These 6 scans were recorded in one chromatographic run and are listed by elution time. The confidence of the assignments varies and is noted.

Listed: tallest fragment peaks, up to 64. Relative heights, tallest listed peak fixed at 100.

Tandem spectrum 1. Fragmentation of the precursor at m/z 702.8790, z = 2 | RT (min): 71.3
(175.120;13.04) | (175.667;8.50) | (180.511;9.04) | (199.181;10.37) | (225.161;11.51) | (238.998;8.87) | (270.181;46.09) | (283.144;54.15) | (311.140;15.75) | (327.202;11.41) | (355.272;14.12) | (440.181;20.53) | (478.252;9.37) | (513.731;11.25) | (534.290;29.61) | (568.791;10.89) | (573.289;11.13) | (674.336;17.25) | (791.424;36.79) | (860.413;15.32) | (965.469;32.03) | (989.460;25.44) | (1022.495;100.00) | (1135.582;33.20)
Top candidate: VGIIGC(+71.04)GTVGTGTAK [about even]
Interpreted peaks:
b3	270.181
y6	534.290
y9	791.424
y10	965.469
y11	1022.495
y12	1135.582

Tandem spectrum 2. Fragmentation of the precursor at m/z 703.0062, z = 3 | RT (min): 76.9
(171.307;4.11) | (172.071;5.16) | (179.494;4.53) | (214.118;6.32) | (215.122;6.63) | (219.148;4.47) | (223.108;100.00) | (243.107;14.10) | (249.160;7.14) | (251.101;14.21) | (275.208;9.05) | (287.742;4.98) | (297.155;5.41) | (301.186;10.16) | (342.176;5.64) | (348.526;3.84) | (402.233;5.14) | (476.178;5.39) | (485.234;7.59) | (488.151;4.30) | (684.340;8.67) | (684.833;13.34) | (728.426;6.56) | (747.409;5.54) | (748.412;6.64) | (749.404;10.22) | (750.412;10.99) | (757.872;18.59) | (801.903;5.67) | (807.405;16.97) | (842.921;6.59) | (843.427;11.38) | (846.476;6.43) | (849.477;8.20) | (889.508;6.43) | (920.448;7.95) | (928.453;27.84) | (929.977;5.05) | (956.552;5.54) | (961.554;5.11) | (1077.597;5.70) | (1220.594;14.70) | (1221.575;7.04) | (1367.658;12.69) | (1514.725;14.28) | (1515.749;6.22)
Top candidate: SYGNAVFFSDEKEEVEKK picked at isotope +1 [highly likely]
Elemental formula: C94H140N22O33; Bonds covered: 8 of 17; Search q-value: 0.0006; Protein's organism: Aquifex aeolicus
Interpreted peaks:
int GN	172.071
a2	223.108
int GNA	243.107
b2	251.101
y2	275.208
int GNAV	342.176
b5-NH3	476.178
y11(2+)	684.340
y12(2+)	757.872
y13(2+)	807.405
y14(2+)	842.921
y14(2+)+i	843.427
y7	889.508
y16(2+)	928.453
y10	1220.594
y11	1367.658
y12	1514.725

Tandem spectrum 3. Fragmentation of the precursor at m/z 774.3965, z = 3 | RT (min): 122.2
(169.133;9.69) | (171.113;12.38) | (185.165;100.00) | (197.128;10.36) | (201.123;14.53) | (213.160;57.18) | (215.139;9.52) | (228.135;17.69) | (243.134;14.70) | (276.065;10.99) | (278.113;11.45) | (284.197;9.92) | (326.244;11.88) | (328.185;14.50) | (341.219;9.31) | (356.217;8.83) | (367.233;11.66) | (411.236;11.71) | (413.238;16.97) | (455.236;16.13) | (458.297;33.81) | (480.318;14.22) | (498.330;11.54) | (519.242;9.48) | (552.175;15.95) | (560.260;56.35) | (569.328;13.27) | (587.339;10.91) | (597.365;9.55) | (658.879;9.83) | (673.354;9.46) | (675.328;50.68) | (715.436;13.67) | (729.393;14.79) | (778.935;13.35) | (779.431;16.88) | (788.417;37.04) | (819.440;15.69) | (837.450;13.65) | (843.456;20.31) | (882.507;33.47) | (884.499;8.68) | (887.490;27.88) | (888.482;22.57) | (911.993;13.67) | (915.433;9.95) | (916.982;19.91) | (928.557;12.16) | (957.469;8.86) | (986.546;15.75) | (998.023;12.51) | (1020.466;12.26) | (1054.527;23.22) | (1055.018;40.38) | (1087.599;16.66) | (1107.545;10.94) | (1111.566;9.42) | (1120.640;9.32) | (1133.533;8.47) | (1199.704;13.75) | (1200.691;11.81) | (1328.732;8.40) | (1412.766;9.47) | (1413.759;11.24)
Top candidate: VLDC(+57.02)FEVEEGTLNVKEPLTK picked at isotope +1 [almost certain]
Elemental formula: C102H166N24O35S; Bonds covered: 12 of 19; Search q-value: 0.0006; Protein's organism: Aquifex aeolicus
Interpreted peaks:
a2	185.165
b2	213.160
b3	328.185
y4	458.297
int DC(+57.02)FE	552.175
y5-H2O	569.328
y5	587.339
y6	715.436
y13(2+)	729.393
y14(2+)	778.935
y14(2+)+i	779.431
y15(2+)	843.456
y16(2+)	916.982
y8	928.557
y18(2+)	1054.527
y11	1199.704
y12	1328.732

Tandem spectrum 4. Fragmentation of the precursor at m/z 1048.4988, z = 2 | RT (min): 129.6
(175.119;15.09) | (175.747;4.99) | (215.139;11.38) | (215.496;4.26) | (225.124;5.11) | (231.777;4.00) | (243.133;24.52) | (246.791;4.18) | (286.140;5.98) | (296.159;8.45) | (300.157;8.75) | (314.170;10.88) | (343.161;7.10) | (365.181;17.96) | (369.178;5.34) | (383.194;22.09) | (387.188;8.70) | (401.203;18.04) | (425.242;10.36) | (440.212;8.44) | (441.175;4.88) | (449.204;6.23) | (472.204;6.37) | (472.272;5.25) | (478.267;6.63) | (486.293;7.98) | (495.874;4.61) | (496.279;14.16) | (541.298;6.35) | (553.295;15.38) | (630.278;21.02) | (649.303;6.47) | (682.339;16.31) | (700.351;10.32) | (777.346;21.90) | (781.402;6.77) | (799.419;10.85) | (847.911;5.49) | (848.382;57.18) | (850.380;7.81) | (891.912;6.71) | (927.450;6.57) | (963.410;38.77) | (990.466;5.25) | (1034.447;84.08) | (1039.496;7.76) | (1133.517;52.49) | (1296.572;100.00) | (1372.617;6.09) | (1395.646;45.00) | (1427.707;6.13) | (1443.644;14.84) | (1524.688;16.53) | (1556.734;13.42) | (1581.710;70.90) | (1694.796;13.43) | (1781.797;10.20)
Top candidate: ELASLGEVYVADAFGTC(+57.02)HR picked at isotope +1 [almost certain]
Elemental formula: C91H139N25O30S; Bonds covered: 15 of 18; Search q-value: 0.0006; Protein's organism: Aquifex aeolicus
Interpreted peaks:
y1	175.119
a2	215.139
b2-H2O	225.124
b2	243.133
int GEV	286.140
b3-H2O	296.159
int LGE	300.157
b3	314.170
b4-H2O	383.194
int SLGE	387.188
b4	401.203
int GEVY	449.204
y3	472.204
b5-H2O	496.279
b6-H2O	553.295
y5	630.278
b7-H2O	682.339
b7	700.351
y6	777.346
b8-H2O	781.402
b8	799.419
y7	848.382
y8	963.410
y9	1034.447
y10	1133.517
y11	1296.572
y12	1395.646
y13	1524.688
y14	1581.710
y15	1694.796

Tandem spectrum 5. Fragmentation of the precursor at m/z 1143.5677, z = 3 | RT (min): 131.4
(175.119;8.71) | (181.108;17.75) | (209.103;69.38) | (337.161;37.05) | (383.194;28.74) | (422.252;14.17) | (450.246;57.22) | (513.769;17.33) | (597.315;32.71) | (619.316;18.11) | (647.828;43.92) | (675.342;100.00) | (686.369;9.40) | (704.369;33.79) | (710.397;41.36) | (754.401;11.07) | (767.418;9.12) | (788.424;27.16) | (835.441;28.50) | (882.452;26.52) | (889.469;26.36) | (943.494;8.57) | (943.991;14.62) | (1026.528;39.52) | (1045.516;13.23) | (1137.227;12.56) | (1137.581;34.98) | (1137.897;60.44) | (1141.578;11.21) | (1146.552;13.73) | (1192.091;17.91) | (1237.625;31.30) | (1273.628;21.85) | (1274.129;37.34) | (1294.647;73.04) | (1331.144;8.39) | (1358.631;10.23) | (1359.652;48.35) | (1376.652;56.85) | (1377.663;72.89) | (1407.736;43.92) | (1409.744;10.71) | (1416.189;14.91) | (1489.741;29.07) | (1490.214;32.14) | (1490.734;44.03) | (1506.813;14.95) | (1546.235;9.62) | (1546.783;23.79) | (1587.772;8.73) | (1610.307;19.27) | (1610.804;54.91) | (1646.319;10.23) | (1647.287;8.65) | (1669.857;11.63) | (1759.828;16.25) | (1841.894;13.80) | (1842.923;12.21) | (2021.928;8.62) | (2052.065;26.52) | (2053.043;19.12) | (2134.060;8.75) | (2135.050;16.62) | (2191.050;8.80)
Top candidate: HAGAIFLGDYTTEPLGDYVLGPNHTLPTGGSTR picked at isotope +1 [almost certain]
Elemental formula: C153H231N41O49; Bonds covered: 21 of 32; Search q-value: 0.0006; Protein's organism: Aquifex aeolicus
Interpreted peaks:
y1	175.119
a2	181.108
b2	209.103
b4	337.161
int PLGD	383.194
a5	422.252
b5	450.246
y10(2+)	513.769
b6	597.315
y12(2+)	619.316
y13(2+)	647.828
y7	675.342
y14(2+)	704.369
b7	710.397
b8	767.418
y8	788.424
y16(2+)	835.441
b9	882.452
y9	889.469
y10	1026.528
b10	1045.516
parent-H2O(3+)	1137.227
y22(2+)	1141.578
b11	1146.552
y23(2+)	1192.091
y12	1237.625
y24(2+)	1273.628
y24(2+)+i	1274.129
y13	1294.647
y25(2+)	1331.144
b13-H2O	1358.631
y26(2+)	1359.652
b13	1376.652
b13+i	1377.663
y14	1407.736
y27(2+)	1416.189
y28(2+)	1489.741
y15	1506.813
y31(2+)	1610.307
y31(2+)+i	1610.804
y16	1669.857
y18	1841.894
y20	2052.065
b20	2134.060
b20+i	2135.050
b21	2191.050

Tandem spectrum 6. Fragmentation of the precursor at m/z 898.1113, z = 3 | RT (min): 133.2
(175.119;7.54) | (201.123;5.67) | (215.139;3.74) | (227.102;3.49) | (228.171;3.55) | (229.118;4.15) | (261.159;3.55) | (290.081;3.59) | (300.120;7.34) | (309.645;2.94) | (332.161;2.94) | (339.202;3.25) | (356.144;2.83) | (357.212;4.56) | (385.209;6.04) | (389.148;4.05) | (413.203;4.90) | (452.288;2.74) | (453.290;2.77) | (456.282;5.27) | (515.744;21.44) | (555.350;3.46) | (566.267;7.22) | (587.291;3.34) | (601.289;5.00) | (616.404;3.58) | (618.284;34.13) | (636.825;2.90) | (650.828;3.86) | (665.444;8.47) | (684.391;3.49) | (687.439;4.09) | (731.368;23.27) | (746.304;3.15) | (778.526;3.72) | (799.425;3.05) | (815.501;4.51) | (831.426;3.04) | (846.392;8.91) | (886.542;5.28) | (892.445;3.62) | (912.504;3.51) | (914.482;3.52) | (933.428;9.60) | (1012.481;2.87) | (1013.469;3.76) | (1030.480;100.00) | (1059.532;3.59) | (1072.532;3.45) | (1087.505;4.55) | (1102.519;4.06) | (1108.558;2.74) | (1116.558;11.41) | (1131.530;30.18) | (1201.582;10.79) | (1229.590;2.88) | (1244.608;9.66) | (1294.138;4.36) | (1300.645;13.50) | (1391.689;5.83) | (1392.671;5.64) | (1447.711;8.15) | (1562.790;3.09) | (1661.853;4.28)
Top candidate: VKEVVEDLC(+57.02)EVFLTPSDLPSGSDR picked at isotope +1 [almost certain]
Elemental formula: C116H187N29O42S; Bonds covered: 18 of 23; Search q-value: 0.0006; Protein's organism: Aquifex aeolicus
Interpreted peaks:
y1	175.119
int EV-CO	201.123
int LT	215.139
b2	228.171
int EV	229.118
int FL	261.159
int C(+57.02)E	290.081
int PSD	300.120
y6(2+)	309.645
b3-H2O	339.202
b3	357.212
int DLC(+57.02)	389.148
int PSDL	413.203
b4	456.282
y10(2+)	515.744
b5	555.350
y11(2+)	566.267
b10(2+)	601.289
y6	618.284
b11(2+)	650.828
b6	684.391
y7	731.368
b7	799.425
b14(2+)	831.426
y8	846.392
b8	912.504
y9	933.428
y10-H2O	1012.481
y10	1030.480
b9	1072.532
y11	1131.530
b10	1201.582
y12	1244.608
b11	1300.645
y13	1391.689
b12	1447.711
b14	1661.853

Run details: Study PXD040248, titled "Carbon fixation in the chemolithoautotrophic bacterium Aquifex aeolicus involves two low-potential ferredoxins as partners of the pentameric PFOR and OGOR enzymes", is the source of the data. The sample was sourced from Aquifex aeolicus. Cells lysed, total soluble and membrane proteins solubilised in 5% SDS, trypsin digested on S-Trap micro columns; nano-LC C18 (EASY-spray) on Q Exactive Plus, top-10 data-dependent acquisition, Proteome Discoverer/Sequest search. Conditions of this sample: strain: VF5; material: cells; medium: SME mineral medium with H2/CO2 and thiosulfate; time: late exponential phase; extract: soluble fraction. Digested with trypsin. The experiment used HCD for fragmentation.